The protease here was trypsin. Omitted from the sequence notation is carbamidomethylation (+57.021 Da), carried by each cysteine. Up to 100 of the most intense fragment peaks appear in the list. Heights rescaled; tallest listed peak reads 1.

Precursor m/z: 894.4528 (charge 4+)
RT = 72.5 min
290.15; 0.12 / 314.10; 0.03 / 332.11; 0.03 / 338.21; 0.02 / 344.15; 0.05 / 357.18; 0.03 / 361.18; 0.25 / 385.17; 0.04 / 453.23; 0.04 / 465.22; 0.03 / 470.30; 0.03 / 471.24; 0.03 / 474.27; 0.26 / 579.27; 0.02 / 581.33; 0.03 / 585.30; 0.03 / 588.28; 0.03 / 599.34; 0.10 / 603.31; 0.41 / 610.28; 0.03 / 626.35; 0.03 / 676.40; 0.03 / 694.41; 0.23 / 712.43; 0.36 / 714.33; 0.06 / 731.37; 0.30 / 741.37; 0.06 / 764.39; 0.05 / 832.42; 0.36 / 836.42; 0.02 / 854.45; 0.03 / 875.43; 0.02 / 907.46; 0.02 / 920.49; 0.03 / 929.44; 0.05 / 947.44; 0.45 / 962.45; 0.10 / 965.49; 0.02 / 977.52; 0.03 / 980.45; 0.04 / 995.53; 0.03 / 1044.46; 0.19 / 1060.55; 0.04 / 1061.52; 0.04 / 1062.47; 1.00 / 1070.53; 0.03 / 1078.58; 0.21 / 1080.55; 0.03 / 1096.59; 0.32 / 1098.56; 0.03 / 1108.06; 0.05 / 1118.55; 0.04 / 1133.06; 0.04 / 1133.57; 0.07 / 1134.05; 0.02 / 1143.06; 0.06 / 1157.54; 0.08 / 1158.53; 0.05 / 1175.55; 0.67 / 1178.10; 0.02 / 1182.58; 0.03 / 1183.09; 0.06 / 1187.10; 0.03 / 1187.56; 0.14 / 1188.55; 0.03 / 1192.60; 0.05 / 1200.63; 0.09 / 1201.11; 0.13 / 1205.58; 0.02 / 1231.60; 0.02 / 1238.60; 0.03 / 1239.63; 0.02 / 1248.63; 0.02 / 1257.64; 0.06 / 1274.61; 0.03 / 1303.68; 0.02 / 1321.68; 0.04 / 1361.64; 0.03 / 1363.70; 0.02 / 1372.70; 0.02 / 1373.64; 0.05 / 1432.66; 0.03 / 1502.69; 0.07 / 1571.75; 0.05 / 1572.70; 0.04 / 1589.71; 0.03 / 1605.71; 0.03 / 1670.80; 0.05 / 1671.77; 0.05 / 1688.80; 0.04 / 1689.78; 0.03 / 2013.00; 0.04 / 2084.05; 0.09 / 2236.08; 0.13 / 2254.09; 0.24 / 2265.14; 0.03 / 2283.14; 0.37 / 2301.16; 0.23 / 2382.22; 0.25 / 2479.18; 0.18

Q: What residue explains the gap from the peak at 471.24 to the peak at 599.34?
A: For a gap of 128.10, the match is lysine (K), with residue mass 128.09.

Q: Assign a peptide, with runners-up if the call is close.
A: ELLDKIPEGTPQPTVHTIDESVLDDTQELADR (confident)

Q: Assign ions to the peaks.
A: 290.15: y2+ +DR, 361.18: y3+ +A, 474.27: y4+ +L, 603.31: y5+ +E, 731.37: y6+ +Q, 832.42: y7+ +T, 947.44: y8+ +D, 1062.47: y9+ +D, 1175.55: y10+ +L, 588.28: y10++, 1274.61: y11+ +V, 1361.64: y12+ +S, 1605.71: y14+ +DE, 2254.09: y20+, 2479.18: y22+ +PQ, 471.24: b4+, 599.34: b5+ +K, 712.43: b6+ +I, 995.53: b9+ +PEG, 1096.59: b10+ +T, 1321.68: b12+ +PQ, 2301.16: b21+, 1200.63: b22++ +V, 585.30: y5-H2O+, 714.33: y6-NH3+, 357.18: y6-H2O++, 929.44: y8-H2O+, 465.22: y8-H2O++, 1044.46: y9-H2O+, 1157.54: y10-H2O+, 1158.53: y10-NH3+, 579.27: y10-H2O++, 2236.08: y20-H2O+, 1118.55: y20-H2O++, 1182.58: y21-H2O++, 1231.60: y22-NH3++, 338.21: b3-H2O+, 453.23: b4-H2O+, 581.33: b5-H2O+, 694.41: b6-H2O+, 977.52: b9-H2O+, 1078.58: b10-H2O+, 1303.68: b12-H2O+, 1098.56: b20-H2O++, 2283.14: b21-H2O+, 2382.22: b22-H2O+, 1248.63: b23-NH3++, 314.10: int. DES-H2O, 332.11: int. DES, 344.15: int. LDD, 385.17: int. PEGT, 470.30: int. LLDK, 610.28: int. PEGTPQ

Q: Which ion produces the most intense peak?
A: m/z 1062.47 is assigned as y9+, that is, the last 9 residues (DDTQELADR), charge 1+.

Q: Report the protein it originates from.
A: 6-phosphogluconolactonase (SMACR_00174, A0A8S8ZIU3), residues 96 to 127.

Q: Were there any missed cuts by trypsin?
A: 1: after K5.

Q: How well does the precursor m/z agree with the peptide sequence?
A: By calculation the m/z is 894.4494, which means an error of +3.8 ppm.